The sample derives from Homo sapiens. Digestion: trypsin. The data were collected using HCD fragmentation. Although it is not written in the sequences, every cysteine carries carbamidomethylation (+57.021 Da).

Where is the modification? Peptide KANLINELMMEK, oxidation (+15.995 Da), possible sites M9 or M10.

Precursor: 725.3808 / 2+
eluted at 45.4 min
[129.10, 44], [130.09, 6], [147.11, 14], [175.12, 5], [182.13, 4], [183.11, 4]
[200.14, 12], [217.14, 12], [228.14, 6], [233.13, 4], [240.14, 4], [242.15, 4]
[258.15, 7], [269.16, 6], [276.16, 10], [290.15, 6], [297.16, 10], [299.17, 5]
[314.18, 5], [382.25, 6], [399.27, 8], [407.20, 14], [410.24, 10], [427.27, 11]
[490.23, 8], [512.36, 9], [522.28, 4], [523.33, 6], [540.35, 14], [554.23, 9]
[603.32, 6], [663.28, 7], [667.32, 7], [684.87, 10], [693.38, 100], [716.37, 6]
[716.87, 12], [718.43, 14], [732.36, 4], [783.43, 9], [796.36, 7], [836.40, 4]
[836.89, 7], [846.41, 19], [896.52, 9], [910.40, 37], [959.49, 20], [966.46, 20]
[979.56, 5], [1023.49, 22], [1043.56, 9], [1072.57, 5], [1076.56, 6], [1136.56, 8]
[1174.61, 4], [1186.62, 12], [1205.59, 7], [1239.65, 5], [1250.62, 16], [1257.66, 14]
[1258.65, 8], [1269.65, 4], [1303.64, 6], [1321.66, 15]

M9 is the site: KANLINELM(ox)MEK. Modification at M9 explains y3 at 407.20, b9^2+ at 522.28 and b9 at 1043.56; modification at M10 does not.

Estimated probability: 0.99
What each peak is:
129.10	y1-H2O
130.09	y1-NH3
147.11	y1
182.13	b2-H2O
183.11	b2-NH3
200.14	b2
228.14	int NL
258.15	y2-H2O
276.16	y2
297.16	b3-NH3
299.17	int ANL
314.18	b3
399.27	a4
407.20	y3
410.24	b4-NH3
427.27	b4
490.23	y4-CH4SO
512.36	a5
522.28	b9^2+
523.33	b5-NH3
540.35	b5
554.23	y4
603.32	y5-CH4SO
667.32	y5
693.38	precursor-CH4SO^2+
716.37	precursor-H2O^2+
716.87	precursor-NH3^2+
783.43	b7
796.36	y6
846.41	y7-CH4SO
896.52	b8
910.40	y7
959.49	y8-CH4SO
979.56	b9-CH4SO
1023.49	y8
1043.56	b9
1072.57	y9-CH4SO
1174.61	b10
1186.62	y10-CH4SO
1239.65	b11-CH4SO
1250.62	y10
1257.66	y11-CH4SO
1303.64	b11
1321.66	y11